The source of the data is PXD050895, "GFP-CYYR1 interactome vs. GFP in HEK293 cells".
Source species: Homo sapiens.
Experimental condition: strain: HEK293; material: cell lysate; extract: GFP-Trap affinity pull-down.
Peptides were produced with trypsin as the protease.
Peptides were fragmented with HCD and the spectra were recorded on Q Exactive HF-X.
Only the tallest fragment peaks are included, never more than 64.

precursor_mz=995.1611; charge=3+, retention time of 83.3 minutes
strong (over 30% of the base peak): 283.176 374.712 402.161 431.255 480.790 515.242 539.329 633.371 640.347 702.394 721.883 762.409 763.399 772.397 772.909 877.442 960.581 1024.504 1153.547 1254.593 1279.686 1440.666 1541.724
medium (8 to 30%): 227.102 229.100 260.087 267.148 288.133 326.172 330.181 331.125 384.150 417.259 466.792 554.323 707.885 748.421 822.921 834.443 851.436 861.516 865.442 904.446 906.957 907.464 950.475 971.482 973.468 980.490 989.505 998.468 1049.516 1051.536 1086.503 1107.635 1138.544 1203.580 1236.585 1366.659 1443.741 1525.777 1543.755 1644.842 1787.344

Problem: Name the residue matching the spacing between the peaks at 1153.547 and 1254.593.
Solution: Between the peaks lies a gap of 101.046, matching threonine (T), for which the residue mass is 101.048.

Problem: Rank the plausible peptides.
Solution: LLNRHNIVFGDYTWTEFDEPFLTR
Posterior probability: 0.99

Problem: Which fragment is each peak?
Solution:
mz,ion
227.102,EP internal
288.133,TW internal
374.712,b6++
431.255,b7++
480.790,b8++
554.323,b9++
633.371,y5
640.347,b11++
721.883,b12++
748.421,b6
762.409,y6
763.399,b13-H2O++
772.397,b13++
861.516,b7
865.442,b14++
877.442,y7
906.957,b15-H2O++
907.464,b15-NH3++
960.581,b8
971.482,b16-H2O++
980.490,b16++
1024.504,y8
1107.635,b9
1153.547,y9
1236.585,y10-H2O
1254.593,y10
1279.686,b11
1440.666,y11
1525.777,b13-H2O
1541.724,y12

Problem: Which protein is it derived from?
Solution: Pachytene checkpoint protein 2 homolog (TRIP13, Q15645), residues 45 to 68.